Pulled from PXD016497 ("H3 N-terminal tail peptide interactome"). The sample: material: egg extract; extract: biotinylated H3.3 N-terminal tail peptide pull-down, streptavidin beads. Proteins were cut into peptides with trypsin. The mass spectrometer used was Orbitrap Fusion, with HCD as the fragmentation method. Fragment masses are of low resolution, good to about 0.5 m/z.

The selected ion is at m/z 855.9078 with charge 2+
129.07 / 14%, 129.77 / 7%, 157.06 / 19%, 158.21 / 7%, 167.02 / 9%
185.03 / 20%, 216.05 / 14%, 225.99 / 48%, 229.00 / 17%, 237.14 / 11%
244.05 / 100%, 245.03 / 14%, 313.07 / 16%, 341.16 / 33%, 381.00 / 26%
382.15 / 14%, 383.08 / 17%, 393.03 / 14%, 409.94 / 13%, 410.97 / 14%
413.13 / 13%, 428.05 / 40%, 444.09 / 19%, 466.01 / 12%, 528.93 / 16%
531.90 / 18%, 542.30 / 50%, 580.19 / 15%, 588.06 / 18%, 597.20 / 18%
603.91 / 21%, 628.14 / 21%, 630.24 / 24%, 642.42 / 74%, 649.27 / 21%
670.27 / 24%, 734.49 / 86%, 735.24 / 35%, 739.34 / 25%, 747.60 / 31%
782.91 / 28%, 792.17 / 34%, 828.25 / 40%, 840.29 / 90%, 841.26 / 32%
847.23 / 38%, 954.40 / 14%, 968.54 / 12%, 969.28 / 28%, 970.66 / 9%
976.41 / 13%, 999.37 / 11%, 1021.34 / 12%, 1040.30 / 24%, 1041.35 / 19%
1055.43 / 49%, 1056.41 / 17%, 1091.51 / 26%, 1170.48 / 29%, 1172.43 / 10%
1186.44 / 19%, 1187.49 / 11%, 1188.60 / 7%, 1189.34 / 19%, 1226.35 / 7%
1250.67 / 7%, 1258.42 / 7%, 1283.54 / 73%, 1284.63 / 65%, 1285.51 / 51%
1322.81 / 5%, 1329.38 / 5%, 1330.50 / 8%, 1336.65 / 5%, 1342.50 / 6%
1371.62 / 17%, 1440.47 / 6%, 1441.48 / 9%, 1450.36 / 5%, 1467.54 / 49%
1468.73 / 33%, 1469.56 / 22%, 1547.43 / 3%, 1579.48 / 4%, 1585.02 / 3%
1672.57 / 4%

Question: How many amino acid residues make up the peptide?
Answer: 16 residues in total.

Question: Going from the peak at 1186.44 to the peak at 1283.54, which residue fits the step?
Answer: They sit 97.10 apart, and that matches proline (P) (residue mass 97.05).

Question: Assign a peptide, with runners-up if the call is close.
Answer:
#1 (+42.01)-SNPSPM(+15.99)AKPSNPSNPK (99%)

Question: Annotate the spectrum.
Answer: 129.07 [y1-H2O] | 216.05 [a2] | 225.99 [b2-H2O or y2-H2O] | 244.05 [y2] | 313.07 [a3] | 341.16 [b3] | 410.97 [b4-NH3] | 428.05 [b4] | 542.30 [y5] | 642.42 [y12++] | 734.49 [y14++ or b14++] | 840.29 [y8] | 841.26 [y8 isotope] | 847.23 [precursor-H2O++] | 968.54 [y9 or b9] | 1055.43 [b10] | 1056.41 [b10 isotope] | 1186.44 [y11] | 1187.49 [y11 isotope] | 1283.54 [y12] | 1284.63 [y12 isotope] | 1336.65 [b13-NH3] | 1467.54 [y14 or b14] | 1547.43 [b15-NH3]